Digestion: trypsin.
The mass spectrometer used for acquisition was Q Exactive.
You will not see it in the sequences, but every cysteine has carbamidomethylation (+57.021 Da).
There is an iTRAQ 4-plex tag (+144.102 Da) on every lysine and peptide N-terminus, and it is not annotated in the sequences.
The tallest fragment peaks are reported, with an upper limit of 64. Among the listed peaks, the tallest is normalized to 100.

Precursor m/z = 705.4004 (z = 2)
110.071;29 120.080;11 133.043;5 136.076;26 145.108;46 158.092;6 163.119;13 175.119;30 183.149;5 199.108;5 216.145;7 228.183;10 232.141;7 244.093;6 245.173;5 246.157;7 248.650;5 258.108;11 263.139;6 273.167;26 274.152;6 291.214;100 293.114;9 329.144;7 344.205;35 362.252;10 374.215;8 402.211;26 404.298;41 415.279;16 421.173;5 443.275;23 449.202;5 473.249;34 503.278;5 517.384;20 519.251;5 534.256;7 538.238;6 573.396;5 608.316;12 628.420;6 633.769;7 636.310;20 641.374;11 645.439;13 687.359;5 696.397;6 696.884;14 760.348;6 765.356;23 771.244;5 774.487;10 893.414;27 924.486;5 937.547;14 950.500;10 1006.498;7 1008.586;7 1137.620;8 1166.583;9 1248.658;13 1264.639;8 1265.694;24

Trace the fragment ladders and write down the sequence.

Precursor (2+) at m/z 705.4004: neutral mass 1408.786 Da.

In the y series, reading runs from the C-terminus and begins at water plus a proton (19.018):
y1 291.214: +272.196 = K(+144.10)
y2 404.298: +113.084 = L/I
y3 517.384: +113.086 = L/I
y4 645.439: +128.055 = Q
y5 774.487: +129.048 = E
y6 937.547: +163.060 = Y
y7 1008.586: +71.039 = A
y8 1137.620: +129.034 = E
Gap from the last y ion to MH+: 272.17 = Q with the terminal +144.10

b series, read from the N-terminus, starting from a proton (1.007):
b1 273.167: +272.160 = Q with the terminal +144.10
b2 402.211: +129.044 = E
b3 473.249: +71.038 = A
b4 636.310: +163.061 = Y
b5 765.356: +129.046 = E
b6 893.414: +128.058 = Q
b7 1006.498: +113.084 = L/I
From the last b ion to the whole peptide (MH+, less water): 385.28 = a gap that could be K(+144.10) + L/I

Answer: the peptide is QEAYEQLLK, with calculated mass 1408.781 Da. The steps do not tell L from I, so the letters chosen there are not shown by the ladders.

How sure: very strong
Interpreted peaks:
* 291.21 = y1
* 404.30 = y2
* 517.38 = y3
* 645.44 = y4
* 774.49 = y5
* 937.55 = y6
* 1008.59 = y7
* 1137.62 = y8
* 273.17 = b1
* 402.21 = b2
* 473.25 = b3
* 636.31 = b4
* 765.36 = b5
* 893.41 = b6
* 1006.50 = b7
* 628.42 = y4-17
* 245.17 = a1
* 374.22 = a2
* 608.32 = a4
* 696.40 = p-18^2
* 696.88 = p-17^2
* 258.11 = internal-EQ
* 293.11 = internal-YE
* 421.17 = internal-YEQ
* 534.26 = internal-YEQL
* 136.08 = imm. Y
* 145.11 = intact tag